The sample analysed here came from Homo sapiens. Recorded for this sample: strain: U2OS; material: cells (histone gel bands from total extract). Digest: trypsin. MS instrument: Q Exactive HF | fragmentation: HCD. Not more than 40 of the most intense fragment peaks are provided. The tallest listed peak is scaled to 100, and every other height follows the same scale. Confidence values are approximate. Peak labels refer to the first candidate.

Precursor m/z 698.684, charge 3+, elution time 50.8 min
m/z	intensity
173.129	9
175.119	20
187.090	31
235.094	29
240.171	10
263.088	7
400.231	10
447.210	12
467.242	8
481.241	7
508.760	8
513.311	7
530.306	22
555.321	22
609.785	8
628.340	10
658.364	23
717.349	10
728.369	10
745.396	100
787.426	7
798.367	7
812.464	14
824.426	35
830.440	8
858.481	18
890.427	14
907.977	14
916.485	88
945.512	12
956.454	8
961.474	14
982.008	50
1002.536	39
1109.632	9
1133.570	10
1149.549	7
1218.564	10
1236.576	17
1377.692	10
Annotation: y1 +R = 175.12, y4 +QNI = 530.31, y5 +Q = 658.36, y6 +S = 745.40, y7 +I = 858.48, y8 +S = 945.51, y9 +G = 1002.54, y10 +M = 1133.57, y12 +PF = 1377.69, y14²⁺ +NR = 824.43, y15²⁺ +K(prop) = 916.49, y16²⁺ +M = 982.01, b2 +MM = 263.09, b3 +K(prop) = 447.21, b5 +NR = 717.35, b7 +PF = 961.47, b7²⁺ = 481.24, b9 +MG = 1149.55, b10 +S = 1236.58, y6-NH3 = 728.37, y15-NH3²⁺ = 907.98, b10-H2O = 1218.56, b10-H2O²⁺ = 609.79, a2 = 235.09
Candidate: MMK(prop)NRPFMGSISQQNIR, 90%
Calculated mass: 2093.0333 Da
Intensity explained: 76%
Protein: PIH1 domain-containing protein 1 (PIH1D1, Q9NWS0)
Location: 164-180